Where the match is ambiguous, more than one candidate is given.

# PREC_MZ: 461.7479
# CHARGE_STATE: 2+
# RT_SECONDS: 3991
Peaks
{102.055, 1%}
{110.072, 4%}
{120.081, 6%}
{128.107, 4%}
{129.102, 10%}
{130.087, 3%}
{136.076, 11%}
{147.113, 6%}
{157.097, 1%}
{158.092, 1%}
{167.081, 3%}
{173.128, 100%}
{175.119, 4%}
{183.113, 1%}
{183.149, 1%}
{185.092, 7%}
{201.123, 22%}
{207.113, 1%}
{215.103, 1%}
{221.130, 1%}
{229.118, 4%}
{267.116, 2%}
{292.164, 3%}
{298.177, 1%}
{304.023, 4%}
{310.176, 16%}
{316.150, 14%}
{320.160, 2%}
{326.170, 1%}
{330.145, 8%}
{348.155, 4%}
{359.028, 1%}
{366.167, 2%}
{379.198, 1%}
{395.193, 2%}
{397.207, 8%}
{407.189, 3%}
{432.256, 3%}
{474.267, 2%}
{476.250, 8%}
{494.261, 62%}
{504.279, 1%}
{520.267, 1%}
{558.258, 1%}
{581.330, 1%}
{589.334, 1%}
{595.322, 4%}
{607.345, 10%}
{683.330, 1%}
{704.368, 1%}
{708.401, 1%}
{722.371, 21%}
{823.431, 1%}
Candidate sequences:
#1 SLDIPSYK - almost certain
Modifications: none
Molecular formula: C42H67N9O14
Calculated monoisotopic mass: 921.4807 Da
Precursor mass error: +0.5 ppm
Matched intensity: 85%
Bonds covered: 6 of 7
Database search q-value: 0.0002
Residues whose order the peaks leave open: S1-L2
Annotated peaks:
mz,ion
129.102,y1-H2O
130.087,y1-NH3
136.076,Y immonium
147.113,y1
157.097,int. PS-CO
167.081,int. PS-H2O
173.128,a2
183.113,b2-H2O
185.092,int. PS
201.123,b2
229.118,int. LD
292.164,y2-H2O
298.177,int. IPS
310.176,y2
316.150,b3
326.170,int. DIP
330.145,int. PSY-H2O
348.155,int. PSY
379.198,y3-H2O
397.207,y3
476.250,y4-H2O
494.261,y4
589.334,y5-H2O
607.345,y5
704.368,y6-H2O
722.371,y6

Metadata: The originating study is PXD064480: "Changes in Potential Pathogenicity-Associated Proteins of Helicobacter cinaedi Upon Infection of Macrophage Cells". Biological source: Helicobacter cinaedi CCUG 18818 = ATCC BAA-847. Sample details: strain: ATCC BAA-847. Protein digestion was performed with trypsin. Analysis was carried out on Q Exactive HF.